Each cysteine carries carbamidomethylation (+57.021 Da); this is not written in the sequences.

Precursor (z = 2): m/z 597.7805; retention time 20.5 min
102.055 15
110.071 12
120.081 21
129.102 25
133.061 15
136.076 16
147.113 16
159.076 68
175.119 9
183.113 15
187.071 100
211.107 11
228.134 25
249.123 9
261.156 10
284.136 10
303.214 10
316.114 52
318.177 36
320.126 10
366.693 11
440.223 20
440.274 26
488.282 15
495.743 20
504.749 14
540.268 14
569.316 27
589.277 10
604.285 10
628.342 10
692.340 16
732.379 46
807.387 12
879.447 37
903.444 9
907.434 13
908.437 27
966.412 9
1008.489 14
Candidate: DAEFYEHRK
Est. probability: 99%
Mods: none; Chemical formula: C53H75N15O17; Monoisotopic mass: 1193.5465 Da; Precursor mass error: -0.1 ppm; Explained intensity: 67%; Protein: Bifunctional 3'-phosphoadenosine 5'-phosphosulfate synthase 2 (PAPSS2, O95340); Neutral mass: 1193.546 Da; Stretches of unproven order: none
Peak labels: b2 = 187.071, a2 = 159.076, b3 = 316.114, y5 = 732.379, y6 = 879.447, y4 = 569.316, y3 = 440.274, y1-H2O = 129.102, imm F = 120.081, y6^2 = 440.223, y7-H2O^2 = 495.743, y1 = 147.113, imm Y = 136.076, imm E = 102.055, y8^2 = 540.268, y7 = 1008.489, y7^2 = 504.749, imm H = 110.071, y5^2 = 366.693, y2 = 303.214

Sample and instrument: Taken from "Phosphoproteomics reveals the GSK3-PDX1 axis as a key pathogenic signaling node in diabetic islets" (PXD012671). Organisms in this study: Homo sapiens and Mus musculus. The sample: material: pancreatic islets. The enzyme used for digestion was trypsin. Precursors were fragmented using HCD; instrument: Q Exactive.